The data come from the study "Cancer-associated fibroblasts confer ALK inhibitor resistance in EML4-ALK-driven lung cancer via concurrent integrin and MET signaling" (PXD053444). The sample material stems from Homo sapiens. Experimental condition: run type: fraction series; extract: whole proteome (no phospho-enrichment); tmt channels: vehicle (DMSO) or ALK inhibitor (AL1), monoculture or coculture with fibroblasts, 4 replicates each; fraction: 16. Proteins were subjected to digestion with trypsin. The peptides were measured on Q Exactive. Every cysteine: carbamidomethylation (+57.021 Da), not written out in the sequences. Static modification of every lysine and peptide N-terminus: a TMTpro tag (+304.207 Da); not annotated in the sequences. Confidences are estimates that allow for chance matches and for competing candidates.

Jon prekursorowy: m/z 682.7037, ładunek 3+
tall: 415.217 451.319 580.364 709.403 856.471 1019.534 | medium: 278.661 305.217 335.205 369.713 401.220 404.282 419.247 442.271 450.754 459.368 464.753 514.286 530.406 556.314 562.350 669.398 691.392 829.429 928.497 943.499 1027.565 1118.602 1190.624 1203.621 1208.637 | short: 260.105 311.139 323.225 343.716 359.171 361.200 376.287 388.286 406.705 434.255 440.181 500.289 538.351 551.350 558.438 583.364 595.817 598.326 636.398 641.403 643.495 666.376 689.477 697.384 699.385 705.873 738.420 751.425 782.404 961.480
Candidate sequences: {"HNLCVVYFEEK": "99%"}
PTMs: only the fixed ones | Precursor error: -0.4 ppm | Intensity explained: 73% | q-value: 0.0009 | Protein match: Protein O-mannosyl-transferase TMTC3 (TMTC3, Q6ZXV5) | Protein's organism: Homo sapiens | Order not fixed by the main ion series: none
Fragment annotation:
- int CV, 260.105
- b2(2+), 278.661
- int YF, 311.139
- b3(2+), 335.205
- int CVV, 359.171
- b4-NH3(2+), 406.705
- b4(2+), 415.217
- int YFE, 440.181
- b1, 442.271
- y1, 451.319
- b5(2+), 464.753
- b6(2+), 514.286
- b2, 556.314
- y2-H2O, 562.350
- y2, 580.364
- b7(2+), 595.817
- a3, 641.403
- b3, 669.398
- y3-H2O, 691.392
- y3, 709.403
- b4, 829.429
- y4, 856.471
- b5, 928.497
- y5, 1019.534
- b6, 1027.565
- y6, 1118.602
- b7, 1190.624